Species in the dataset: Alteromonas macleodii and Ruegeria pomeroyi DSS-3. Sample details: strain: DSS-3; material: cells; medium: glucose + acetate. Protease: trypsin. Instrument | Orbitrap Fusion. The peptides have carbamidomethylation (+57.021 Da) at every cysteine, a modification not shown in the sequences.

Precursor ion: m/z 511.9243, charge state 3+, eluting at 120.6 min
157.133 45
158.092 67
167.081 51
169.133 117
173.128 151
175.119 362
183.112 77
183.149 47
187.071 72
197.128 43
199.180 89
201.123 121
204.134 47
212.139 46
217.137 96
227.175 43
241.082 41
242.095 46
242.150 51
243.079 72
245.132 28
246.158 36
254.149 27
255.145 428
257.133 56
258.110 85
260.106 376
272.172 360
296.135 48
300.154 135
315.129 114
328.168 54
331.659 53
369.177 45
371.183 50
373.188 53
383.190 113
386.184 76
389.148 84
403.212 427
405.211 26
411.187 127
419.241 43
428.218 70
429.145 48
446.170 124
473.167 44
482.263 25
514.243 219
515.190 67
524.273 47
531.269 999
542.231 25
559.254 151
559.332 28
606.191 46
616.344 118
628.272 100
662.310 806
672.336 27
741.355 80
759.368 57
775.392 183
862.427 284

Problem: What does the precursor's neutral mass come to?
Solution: In daltons, 1532.751, from (m/z − 1.00728) × 3.

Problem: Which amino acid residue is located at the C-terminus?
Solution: Residue: arginine (R).

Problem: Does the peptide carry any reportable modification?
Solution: No.

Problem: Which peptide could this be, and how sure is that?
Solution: MQEGILSLMQMPR
Confidence: very strong, 99%

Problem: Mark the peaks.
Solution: y1-NH3 at 158.09, int. LS-CO at 173.13, y1 at 175.12, int. LS-H2O at 183.11, int. EG at 187.07, int. IL-CO at 199.18, int. LS at 201.12, int. LM-CO at 217.14, int. IL at 227.18, b2-H2O at 242.10, b2-NH3 at 243.08, int. LM at 245.13, y2-NH3 at 255.15, int. QE at 258.11, b2 at 260.11, y2 at 272.17, int. EGI at 300.15, int. QEG at 315.13, y5²⁺ at 331.66, int. LMQ at 373.19, y3-NH3 at 386.18, b3 at 389.15, y3 at 403.21, b4-NH3 at 429.15, b4 at 446.17, y4-NH3 at 514.24, y4 at 531.27, b5-NH3 at 542.23, b5 at 559.25, y5 at 662.31, b6 at 672.34, b7-H2O at 741.36, b7 at 759.37, y6 at 775.39, y7 at 862.43

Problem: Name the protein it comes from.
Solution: Acetyl-coenzyme A carboxylase carboxyl transferase subunit beta (accD, Q5LLV4, Ruegeria pomeroyi), residues 169 to 181.

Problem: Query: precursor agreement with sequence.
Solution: Calculated m/z 511.9244 implies an error of -0.2 ppm.

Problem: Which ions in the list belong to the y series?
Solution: y1, y2, y3, y4, y5, y6 and y7.